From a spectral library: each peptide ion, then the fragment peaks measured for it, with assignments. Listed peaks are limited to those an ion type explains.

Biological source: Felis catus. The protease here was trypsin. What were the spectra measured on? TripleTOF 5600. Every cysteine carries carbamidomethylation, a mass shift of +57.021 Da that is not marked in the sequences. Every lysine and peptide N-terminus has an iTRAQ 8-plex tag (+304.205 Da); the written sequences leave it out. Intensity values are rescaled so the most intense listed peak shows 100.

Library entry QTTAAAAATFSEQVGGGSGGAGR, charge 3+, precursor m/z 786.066
158.091, 14% "y1-NH3+"
175.118, 24% "y1+"
305.211, 9% "whole tag"
360.197, 6% "y4+"
433.269, 23% "b1+"
506.317, 8% "a2+"
534.319, 7% "b2+"
561.270, 7% "y7+"
617.367, 8% "b3-H2O+"
618.295, 21% "y8+"
635.355, 11% "b3+"
658.279, 6% "y9-NH3+"
675.313, 100% "y9+"
706.406, 12% "b4+"
774.389, 28% "y10+"
777.432, 44% "b5+"
848.468, 36% "b6+"
885.418, 6% "y11-NH3+"
902.437, 11% "y11+"
919.507, 12% "b7+"
953.445, 7% "y22-H2O++"
990.553, 15% "b8+"
1073.592, 16% "b9-H2O+"
1091.583, 7% "b9+"
1118.526, 16% "y13+"
ID confidence: 99%

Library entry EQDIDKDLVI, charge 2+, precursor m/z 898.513
305.216, 16% "whole tag"
562.308, 25% "b2+"
677.345, 20% "b3+"
726.900, 43% "b7++"
783.450, 20% "b8++"
889.503, 17% "p-H2O++"
891.588, 36% "y5+"
905.441, 32% "b5+"
1006.595, 14% "y6+"
1119.679, 16% "y7+"
1234.725, 11% "y8+"
1345.771, 11% "y9-NH3+"
1362.783, 21% "y9+"
1664.925, 100% "b9+"
ID confidence: 99%

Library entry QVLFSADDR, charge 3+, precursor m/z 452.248
101.071, 2% "imm Q"
112.087, 4% "imm R-NH3"
158.092, 14% "y1-NH3+"
175.119, 46% "y1+"
273.121, 7% "y2-NH3+"
274.103, 3% "SAD internal"
290.147, 42% "y2+"
305.210, 10% "whole tag"
388.147, 5% "y3-NH3+"
405.178, 4% "y3+"
405.271, 12% "a1+"
433.269, 100% "b1+"
459.183, 3% "y4-NH3+"
476.207, 5% "y4+"
504.345, 10% "a2+"
532.337, 27% "b2+"
546.217, 2% "y5-NH3+"
563.243, 19% "y5+"
645.421, 4% "b3+"
692.307, 2% "y6-H2O+"
710.314, 22% "y6+"
823.402, 5% "y7+"
ID confidence: 99%